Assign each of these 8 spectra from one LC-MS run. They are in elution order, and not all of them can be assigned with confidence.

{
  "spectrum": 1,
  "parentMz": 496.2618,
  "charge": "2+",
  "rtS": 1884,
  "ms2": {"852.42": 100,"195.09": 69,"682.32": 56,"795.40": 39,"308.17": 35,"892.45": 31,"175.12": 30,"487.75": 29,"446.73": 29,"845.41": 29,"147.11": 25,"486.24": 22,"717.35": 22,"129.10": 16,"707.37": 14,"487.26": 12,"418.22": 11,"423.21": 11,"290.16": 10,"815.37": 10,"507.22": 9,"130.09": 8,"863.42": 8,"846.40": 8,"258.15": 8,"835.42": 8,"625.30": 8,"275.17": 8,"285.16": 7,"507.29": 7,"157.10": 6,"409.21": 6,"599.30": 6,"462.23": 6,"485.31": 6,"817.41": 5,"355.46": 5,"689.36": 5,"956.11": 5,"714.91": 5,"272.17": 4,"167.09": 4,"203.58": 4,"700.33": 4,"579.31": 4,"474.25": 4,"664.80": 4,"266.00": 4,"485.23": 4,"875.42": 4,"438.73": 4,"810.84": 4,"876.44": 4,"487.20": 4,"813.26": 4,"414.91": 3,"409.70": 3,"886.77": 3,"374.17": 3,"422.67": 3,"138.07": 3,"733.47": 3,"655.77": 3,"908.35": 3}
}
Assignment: VGQAEPIQK and a sodium ion in place of a proton (+21.982 Da), position not fixed by the fragments (probable)
Assigned peaks:
892.45 y8
487.75 prec-NH3++
446.73 y8++
845.41 b8
147.11 y1
717.35 b7
129.10 a2
707.37 y6
487.26 prec-H2O++
418.22 y7++
507.22 b5
130.09 y1-NH3
258.15 y2-NH3
835.42 y7
275.17 y2
285.16 b3
157.10 b2
409.21 y7-H2O++
485.31 y4
817.41 y7-H2O
689.36 y6-H2O
700.33 b7-NH3
875.42 y8-NH3
409.70 y7-NH3++

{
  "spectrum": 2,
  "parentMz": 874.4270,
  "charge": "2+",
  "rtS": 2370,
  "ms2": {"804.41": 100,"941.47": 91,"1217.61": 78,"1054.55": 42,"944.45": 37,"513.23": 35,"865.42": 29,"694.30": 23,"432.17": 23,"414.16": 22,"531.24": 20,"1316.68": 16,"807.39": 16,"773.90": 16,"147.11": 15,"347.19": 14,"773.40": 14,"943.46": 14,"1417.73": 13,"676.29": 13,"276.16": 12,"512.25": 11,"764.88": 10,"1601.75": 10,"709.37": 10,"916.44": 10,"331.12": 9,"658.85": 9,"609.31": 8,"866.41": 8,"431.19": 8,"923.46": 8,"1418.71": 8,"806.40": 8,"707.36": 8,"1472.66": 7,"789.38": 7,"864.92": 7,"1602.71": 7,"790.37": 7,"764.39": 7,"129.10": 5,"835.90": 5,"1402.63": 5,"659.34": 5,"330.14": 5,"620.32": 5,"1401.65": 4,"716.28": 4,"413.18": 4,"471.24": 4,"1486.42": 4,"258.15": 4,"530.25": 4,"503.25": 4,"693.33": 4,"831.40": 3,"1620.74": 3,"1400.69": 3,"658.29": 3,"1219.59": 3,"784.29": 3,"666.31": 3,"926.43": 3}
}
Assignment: SN[+0.9840]QTVYIHPSSSVAEK (likely); else SNQ[+0.9840]TVYIHPSSSVAEK (unlikely)
Assigned peaks, assuming the first:
804.41 y8
941.47 y9
1217.61 y11
1054.55 y10
944.45 b8
513.23 b5-H2O
865.42 prec-H2O++
694.30 b6
432.17 b4
414.16 b4-H2O
531.24 b5
1316.68 y12
807.39 b7
773.90 y14++ iso1
147.11 y1
347.19 y3
773.40 y14++
1417.73 y13
676.29 b6-H2O
276.16 y2
512.25 b9-H2O++
764.88 y14-NH3++
1601.75 b15
709.37 y13++
331.12 b3
658.85 y12++
609.31 y11++
923.46 y9-H2O
707.36 y7
789.38 b7-H2O
790.37 b7-NH3
764.39 y14-H2O++
129.10 y1-H2O
620.32 y6
1401.65 b13
471.24 y9++
258.15 y2-H2O
503.25 a5
666.31 a6
926.43 b8-H2O

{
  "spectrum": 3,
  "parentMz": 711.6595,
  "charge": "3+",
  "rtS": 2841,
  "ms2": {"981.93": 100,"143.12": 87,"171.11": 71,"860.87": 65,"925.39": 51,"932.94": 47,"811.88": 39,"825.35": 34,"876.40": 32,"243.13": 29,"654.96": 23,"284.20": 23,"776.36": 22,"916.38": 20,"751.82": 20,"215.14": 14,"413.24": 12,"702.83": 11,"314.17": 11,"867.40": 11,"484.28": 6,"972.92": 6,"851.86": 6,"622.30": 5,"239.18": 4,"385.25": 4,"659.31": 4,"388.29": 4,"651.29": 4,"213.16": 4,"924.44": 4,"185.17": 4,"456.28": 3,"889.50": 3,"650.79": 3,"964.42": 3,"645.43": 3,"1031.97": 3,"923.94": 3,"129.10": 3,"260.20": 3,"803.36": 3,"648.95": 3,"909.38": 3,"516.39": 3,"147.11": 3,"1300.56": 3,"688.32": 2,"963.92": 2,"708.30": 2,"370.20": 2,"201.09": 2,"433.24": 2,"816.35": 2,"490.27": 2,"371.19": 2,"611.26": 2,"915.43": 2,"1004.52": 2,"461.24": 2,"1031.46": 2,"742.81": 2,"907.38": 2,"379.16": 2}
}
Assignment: AVLEAFSDS[+79.9663]EDEDEKKLK (confident)
Order not shown by the fragments: S9-E10, E12-D13
Assigned peaks:
981.93 y16++
143.12 a2
171.11 b2
860.87 y14++
925.39 y15++
932.94 y16-H3PO4++
811.88 y14-H3PO4++
825.35 y13++
876.40 y15-H3PO4++
243.13 int LE
654.96 y16+++
284.20 b3
776.36 y13-H3PO4++
916.38 y15-H2O++
751.82 y12++
215.14 int LE-CO
413.24 b4
702.83 y12-H3PO4++
314.17 int LEA
484.28 b5
972.92 y16-H2O++
851.86 y14-H2O++
385.25 a4
659.31 y11-H3PO4++
388.29 y3
651.29 y10++ iso1
213.16 int VL
185.17 int VL-CO
456.28 a5
889.50 y7
650.79 y10++
645.43 y5
1031.97 y17++ iso1
129.10 y1-H2O
260.20 y2
516.39 y4
147.11 y1
1300.56 y10
708.30 y11++
201.09 int EA
816.35 y13-H2O++
1004.52 y8
461.24 int LEAF
1031.46 y17++
742.81 y12-H2O++

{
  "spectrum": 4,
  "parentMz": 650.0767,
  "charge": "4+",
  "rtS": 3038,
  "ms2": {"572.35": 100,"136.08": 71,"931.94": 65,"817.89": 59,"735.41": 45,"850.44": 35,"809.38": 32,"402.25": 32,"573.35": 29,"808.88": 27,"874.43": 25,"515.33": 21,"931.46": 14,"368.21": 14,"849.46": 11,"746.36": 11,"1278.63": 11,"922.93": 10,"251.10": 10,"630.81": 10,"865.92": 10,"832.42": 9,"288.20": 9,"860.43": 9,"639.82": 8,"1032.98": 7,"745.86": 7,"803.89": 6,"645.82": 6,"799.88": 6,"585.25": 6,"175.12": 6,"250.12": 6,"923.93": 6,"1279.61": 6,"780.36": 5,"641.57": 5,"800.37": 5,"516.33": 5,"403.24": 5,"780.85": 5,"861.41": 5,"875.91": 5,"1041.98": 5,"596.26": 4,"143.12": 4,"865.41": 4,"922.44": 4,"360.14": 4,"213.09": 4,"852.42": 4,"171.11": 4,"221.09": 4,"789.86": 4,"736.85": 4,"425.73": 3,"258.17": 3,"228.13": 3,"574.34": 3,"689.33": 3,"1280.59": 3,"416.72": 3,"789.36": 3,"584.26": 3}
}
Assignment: ETEVHEKPSQLPDSGLN[+0.9840]YGLNIR (confident)
Order not shown by the fragments: E1-E3, V4-H5, E6-L11, P12-D13, S14-G15
Assigned peaks:
572.35 y5
136.08 imm(Y)
931.94 b17++
817.89 b15++
735.41 y6
850.44 y7
809.38 b15-NH3++
402.25 y3
808.88 b15-H2O++
874.43 b16++
515.33 y4
368.21 y6++
1278.63 b11
922.93 b17-H2O++
630.81 b11-H2O++
865.92 b16-NH3++
288.20 y2
639.82 b11++
1032.98 b19-H2O++
745.86 b13++
645.82 prec-NH3++++
585.25 int PDSGLN[+0.9840]
175.12 y1
780.36 b14-H2O++
1041.98 b19++
596.26 b5
143.12 int GL-CO
865.41 b16-H2O++
360.14 b3
213.09 b2-H2O
171.11 int GL
221.09 int YG
736.85 b13-H2O++
425.73 y7++
258.17 y4++
228.13 int LN

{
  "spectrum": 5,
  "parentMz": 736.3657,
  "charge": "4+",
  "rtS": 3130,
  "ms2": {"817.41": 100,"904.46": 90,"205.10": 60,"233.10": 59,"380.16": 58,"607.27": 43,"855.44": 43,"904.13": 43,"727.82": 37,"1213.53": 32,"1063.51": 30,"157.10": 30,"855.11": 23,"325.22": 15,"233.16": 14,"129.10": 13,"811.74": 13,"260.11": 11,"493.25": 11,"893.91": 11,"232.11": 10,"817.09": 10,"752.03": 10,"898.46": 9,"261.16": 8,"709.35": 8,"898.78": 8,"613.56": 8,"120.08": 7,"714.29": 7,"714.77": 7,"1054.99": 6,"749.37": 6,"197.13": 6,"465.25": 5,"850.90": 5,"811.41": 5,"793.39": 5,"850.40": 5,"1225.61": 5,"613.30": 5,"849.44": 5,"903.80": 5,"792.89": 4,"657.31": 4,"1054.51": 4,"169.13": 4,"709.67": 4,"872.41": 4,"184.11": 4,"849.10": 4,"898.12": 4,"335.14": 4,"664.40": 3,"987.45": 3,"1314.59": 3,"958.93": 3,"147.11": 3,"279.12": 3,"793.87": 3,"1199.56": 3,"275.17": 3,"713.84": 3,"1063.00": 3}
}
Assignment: TMFLPVKPLESN[+0.9840]SALNSQNEHTEVQK (probable)
Order not shown by the fragments: T1-M2, P5-V6, P8-E10, S17-V24
Assigned peaks:
817.41 y22+++
904.46 y24+++ iso1
205.10 a2
233.10 b2
380.16 b3
855.44 y23+++ iso1
904.13 y24+++
1063.51 y19++
855.11 y23+++
325.22 int PVK
233.16 int FL-CO
129.10 y1-H2O
493.25 b4
893.91 y16++
752.03 y20+++
261.16 int FL
709.35 y19+++
120.08 imm(F)
1054.99 y19-NH3++
749.37 y13++
197.13 int PV
465.25 a4
850.90 y15++ iso1
793.39 y14++ iso1
850.40 y15++
1225.61 y22++
792.89 y14++
657.31 y11++
1054.51 y19-H2O++
169.13 int PV-CO
664.40 int PVKPLE
147.11 y1
279.12 int MF
1199.56 y10
275.17 y2
713.84 y12++

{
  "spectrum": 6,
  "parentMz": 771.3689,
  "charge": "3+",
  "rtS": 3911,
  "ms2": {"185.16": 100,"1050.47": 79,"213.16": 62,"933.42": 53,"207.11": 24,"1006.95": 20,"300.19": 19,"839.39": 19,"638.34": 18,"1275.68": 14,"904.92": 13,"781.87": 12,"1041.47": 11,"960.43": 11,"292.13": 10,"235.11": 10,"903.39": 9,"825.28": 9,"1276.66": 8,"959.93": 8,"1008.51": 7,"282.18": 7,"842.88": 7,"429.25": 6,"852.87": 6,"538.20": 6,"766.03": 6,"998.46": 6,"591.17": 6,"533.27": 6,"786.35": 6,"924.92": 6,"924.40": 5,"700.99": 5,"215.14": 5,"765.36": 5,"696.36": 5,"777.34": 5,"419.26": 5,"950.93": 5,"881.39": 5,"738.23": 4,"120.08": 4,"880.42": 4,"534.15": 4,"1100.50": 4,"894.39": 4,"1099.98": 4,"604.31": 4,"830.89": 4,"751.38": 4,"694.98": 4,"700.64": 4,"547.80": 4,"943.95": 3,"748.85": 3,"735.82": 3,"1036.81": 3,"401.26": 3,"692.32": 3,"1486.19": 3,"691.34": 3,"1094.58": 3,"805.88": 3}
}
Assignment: LVSFGMDGDDPAVKEFAHTLY (confident)
Order not shown by the fragments: L1-V2, G8-D10, P11-V13, H18-Y21
Assigned peaks:
185.16 a2
1050.47 y19++
213.16 b2
933.42 y17++
207.11 int SF-CO
1006.95 y18++
300.19 b3
839.39 y15++
638.34 y11++
1275.68 y11
904.92 y16++
781.87 y14++
1041.47 y19-H2O++
292.13 int SFG
235.11 int SF
1008.51 y8
282.18 b3-H2O
429.25 b4-H2O
533.27 y4
924.40 y17-H2O++
215.14 int TL
765.36 prec-H2O+++
120.08 imm(F)
880.42 y7
604.31 y5
751.38 y6

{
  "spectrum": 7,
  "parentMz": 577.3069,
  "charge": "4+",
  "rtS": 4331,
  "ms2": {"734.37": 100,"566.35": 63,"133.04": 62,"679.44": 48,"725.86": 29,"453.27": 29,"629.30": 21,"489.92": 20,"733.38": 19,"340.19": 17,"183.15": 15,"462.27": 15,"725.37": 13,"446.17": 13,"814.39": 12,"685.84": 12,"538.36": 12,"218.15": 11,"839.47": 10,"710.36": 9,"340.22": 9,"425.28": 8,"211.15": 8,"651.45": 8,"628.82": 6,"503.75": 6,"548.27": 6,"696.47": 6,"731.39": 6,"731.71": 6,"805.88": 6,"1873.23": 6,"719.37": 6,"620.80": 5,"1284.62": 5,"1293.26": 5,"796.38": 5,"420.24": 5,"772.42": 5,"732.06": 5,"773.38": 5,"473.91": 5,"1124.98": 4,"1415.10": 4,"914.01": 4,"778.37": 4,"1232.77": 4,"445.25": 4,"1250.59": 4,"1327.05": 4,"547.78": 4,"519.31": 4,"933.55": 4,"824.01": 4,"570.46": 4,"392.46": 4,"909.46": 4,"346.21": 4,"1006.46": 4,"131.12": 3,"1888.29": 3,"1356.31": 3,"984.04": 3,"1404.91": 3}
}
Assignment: IPEIILC[+57.0215]PIYANLPSELQAK plus an aluminium ion in place of three protons (+23.958 Da), site not determined (probable)
Assigned peaks:
734.37 y13++
566.35 b5
133.04 imm(C(cam))
679.44 b6
725.86 y13-NH3++
453.27 b4
629.30 y11++
340.19 b3
183.15 a2
725.37 y13-H2O++
814.39 y14++
685.84 y12++
538.36 a5
218.15 y2
839.47 b7
425.28 a4
211.15 b2
651.45 a6
503.75 y9-NH3++
805.88 y14-NH3++
620.80 y11-NH3++
796.38 y7
778.37 y7-H2O
445.25 int PIYA
547.78 y10++
909.46 y8
346.21 y3

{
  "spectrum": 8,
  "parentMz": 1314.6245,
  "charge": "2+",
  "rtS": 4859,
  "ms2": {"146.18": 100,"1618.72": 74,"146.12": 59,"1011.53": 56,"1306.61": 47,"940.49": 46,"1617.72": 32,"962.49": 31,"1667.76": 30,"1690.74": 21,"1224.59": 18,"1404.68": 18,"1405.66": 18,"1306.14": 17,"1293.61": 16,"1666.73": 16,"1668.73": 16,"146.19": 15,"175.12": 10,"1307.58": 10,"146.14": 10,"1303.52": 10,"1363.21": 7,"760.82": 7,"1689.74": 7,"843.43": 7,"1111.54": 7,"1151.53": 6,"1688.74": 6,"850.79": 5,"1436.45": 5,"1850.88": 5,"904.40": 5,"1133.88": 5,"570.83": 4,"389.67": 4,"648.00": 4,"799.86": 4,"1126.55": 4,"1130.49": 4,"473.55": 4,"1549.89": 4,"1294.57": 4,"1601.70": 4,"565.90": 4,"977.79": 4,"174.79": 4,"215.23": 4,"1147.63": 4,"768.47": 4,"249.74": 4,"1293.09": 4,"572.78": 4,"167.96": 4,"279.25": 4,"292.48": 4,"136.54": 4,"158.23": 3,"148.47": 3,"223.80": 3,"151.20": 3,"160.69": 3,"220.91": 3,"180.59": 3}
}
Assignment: not identified

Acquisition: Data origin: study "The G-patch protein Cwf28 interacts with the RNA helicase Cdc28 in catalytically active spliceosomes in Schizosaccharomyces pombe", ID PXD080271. The sample was sourced from Schizosaccharomyces pombe. Proteins were subjected to digestion with trypsin. Data were collected with HCD fragmentation on LTQ Orbitrap Elite.